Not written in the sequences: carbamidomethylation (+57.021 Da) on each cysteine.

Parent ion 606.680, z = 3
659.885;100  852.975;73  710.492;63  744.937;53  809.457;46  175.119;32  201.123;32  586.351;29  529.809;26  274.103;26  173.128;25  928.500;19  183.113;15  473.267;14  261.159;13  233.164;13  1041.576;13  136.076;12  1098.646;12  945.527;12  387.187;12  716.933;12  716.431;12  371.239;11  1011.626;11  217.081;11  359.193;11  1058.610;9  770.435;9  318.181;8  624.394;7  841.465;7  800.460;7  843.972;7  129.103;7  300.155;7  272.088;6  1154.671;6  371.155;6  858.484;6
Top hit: ISEGIFLLSAYPRPVR - 0.99
Calculated monoisotopic mass: 1817.0200 Da
Explained intensity: 86%
Precursor neutral mass: 1817.018 Da
Residues whose order the peaks leave open: S9-Y11, P12-R13, P14-V15
Explained peaks:
175.119,y1+
371.239,y3+
624.394,y5+
945.527,y8+
473.267,y8++
1058.610,y9+
529.809,y9++
586.351,y10++
659.885,y11++
716.431,y12++
744.937,y13++
809.457,y14++
852.975,y15++
201.123,b2+
387.187,b4+
770.435,y6-NH3+
841.465,y7-NH3+
928.500,y8-NH3+
1041.576,y9-NH3+
1154.671,y10-NH3+
800.460,y14-H2O++
843.972,y15-H2O++
183.113,b2-H2O+
173.128,a2+
359.193,a4+
217.081,int(SE)
233.164,int(IF-CO)
261.159,int(IF)
274.103,int(SEG)
300.155,int(EGI)
318.181,int(GIF)
136.076,imm(Y)
716.933,y12++ 13C

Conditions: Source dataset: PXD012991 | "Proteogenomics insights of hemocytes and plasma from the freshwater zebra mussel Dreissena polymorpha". organism=Dreissena polymorpha. Digestion protease: trypsin. The instrument was Q Exactive.